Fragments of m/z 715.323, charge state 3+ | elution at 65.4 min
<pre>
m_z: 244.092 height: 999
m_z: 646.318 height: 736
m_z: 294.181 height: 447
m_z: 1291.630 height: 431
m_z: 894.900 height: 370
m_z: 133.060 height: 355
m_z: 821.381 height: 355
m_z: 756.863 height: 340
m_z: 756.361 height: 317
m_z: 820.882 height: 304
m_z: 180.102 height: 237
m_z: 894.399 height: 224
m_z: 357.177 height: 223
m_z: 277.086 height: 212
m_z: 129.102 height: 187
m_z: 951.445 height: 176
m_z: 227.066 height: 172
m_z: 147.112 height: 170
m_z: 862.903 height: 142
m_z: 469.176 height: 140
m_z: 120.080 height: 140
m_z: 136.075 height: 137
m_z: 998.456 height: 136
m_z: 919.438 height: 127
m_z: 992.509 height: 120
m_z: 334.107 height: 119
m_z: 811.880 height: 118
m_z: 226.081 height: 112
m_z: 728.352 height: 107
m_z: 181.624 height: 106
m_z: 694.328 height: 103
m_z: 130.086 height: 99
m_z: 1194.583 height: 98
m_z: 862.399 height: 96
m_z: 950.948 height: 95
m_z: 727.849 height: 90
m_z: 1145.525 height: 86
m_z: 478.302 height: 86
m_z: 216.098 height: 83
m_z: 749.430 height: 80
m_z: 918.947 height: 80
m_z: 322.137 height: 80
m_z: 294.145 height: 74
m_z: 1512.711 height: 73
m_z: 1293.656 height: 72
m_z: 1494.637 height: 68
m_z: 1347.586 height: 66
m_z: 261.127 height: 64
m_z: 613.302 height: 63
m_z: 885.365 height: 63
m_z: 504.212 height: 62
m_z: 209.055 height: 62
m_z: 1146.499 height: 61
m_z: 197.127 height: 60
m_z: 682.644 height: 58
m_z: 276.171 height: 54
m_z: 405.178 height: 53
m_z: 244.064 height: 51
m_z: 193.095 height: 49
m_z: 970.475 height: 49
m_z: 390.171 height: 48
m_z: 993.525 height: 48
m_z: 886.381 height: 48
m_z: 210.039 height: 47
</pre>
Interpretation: DQLM(+15.99)EGYPSDQDRDAIFK (firm)
PTMs: oxidation on M4; Theoretical neutral mass: 2142.9528 Da; Protein match: Protein THYLAKOID FORMATION 1, chloroplastic (THF1, Q9SKT0); Species: Arabidopsis thaliana; Measured neutral mass: 2142.947 Da; Cleavage: one end was not made by the enzyme
Annotated peaks: 244.09 -> b2 | 646.32 -> y11^2 | 294.18 -> y2 | 1291.63 -> y11 | 894.90 -> y15^2 M+1 | 821.38 -> y14^2 M+1 | 756.86 -> y13^2 M+1 | 756.36 -> y13^2 | 820.88 -> y14^2 | 894.40 -> y15^2 | 357.18 -> b3 | 277.09 -> internal M(+15.99)E | 129.10 -> y1-H2O | 951.45 -> y16^2 M+1 | 227.07 -> b2-NH3 | 147.11 -> y1 | 862.90 -> y15-CH4SO^2 M+1 | 120.08 -> imm. F | 136.08 -> imm. Y | 992.51 -> y8 | 334.11 -> internal M(+15.99)EG | 811.88 -> y14-H2O^2 | 226.08 -> b2-H2O | 728.35 -> y12^2 M+1 | 130.09 -> y1-NH3 | 1194.58 -> y10 | 862.40 -> y15-CH4SO^2 | 950.95 -> y16^2 | 727.85 -> y12^2 | 478.30 -> y4 | 216.10 -> a2 | 749.43 -> y6 | 918.95 -> y16-CH4SO^2 | 261.13 -> internal LM(+15.99) | 504.21 -> b4 | 276.17 -> y2-H2O | 405.18 -> internal GYPS | 390.17 -> internal LM(+15.99)E

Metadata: Source organism: Arabidopsis thaliana. Recorded for this sample: genotype: DCS2 overexpression (YFP tag); treatment: immunoprecipitation bait DCS2 (YFP tag). Protease: trypsin. Acquired on Orbitrap Fusion with HCD.